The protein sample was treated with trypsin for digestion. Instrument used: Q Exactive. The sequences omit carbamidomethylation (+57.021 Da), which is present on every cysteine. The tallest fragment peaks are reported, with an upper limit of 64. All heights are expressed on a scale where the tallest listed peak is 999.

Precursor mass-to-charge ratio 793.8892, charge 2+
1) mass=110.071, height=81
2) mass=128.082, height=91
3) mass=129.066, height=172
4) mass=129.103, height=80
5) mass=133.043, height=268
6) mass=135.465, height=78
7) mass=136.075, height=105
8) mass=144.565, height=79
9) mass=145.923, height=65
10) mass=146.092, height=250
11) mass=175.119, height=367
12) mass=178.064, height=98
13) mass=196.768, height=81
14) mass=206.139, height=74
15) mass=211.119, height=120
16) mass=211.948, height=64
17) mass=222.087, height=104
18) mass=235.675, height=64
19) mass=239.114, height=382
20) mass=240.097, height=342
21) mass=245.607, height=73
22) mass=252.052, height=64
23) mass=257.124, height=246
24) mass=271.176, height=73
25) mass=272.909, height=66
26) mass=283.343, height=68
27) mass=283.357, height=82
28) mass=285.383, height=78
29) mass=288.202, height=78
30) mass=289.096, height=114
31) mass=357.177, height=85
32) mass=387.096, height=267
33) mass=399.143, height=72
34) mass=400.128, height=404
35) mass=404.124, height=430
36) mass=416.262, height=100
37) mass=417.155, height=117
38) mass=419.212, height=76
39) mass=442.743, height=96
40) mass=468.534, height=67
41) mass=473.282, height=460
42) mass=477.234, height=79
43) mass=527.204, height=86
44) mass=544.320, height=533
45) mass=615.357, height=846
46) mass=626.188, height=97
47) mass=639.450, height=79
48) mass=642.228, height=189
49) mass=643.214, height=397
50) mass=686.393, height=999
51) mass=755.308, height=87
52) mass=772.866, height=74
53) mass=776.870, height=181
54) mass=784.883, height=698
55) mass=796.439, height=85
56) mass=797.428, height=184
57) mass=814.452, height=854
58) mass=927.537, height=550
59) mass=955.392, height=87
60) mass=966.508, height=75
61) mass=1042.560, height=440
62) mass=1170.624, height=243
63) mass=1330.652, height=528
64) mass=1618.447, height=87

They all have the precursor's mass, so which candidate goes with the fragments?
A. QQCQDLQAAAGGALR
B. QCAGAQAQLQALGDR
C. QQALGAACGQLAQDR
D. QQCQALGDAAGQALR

A: QQCQDLQAAAGGALR. Matching b and y ions: 14 for A, 4 for B, 3 for C and 10 for D.

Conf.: near certain, 99%
Labelled peaks: 175.119 [y1], 288.202 [y2], 416.262 [y4], 473.282 [y5], 544.320 [y6], 615.357 [y7], 686.393 [y8], 814.452 [y9], 927.537 [y10], 1042.560 [y11], 1170.624 [y12], 1330.652 [y13], 257.124 [b2], 417.155 [b3], 271.176 [y2-NH3], 797.428 [y9-NH3], 239.114 [b2-H2O], 240.097 [b2-NH3], 399.143 [b3-H2O], 400.128 [b3-NH3], 527.204 [b4-H2O], 642.228 [b5-H2O], 643.214 [b5-NH3], 755.308 [b6-H2O], 955.392 [b8-NH3], 784.883 [precursor-H2O++], 129.066 [int. AG], 289.096 [int. QC], 357.177 [int. QDL], 404.124 [int. CQD], 133.043 [immonium C(cam)]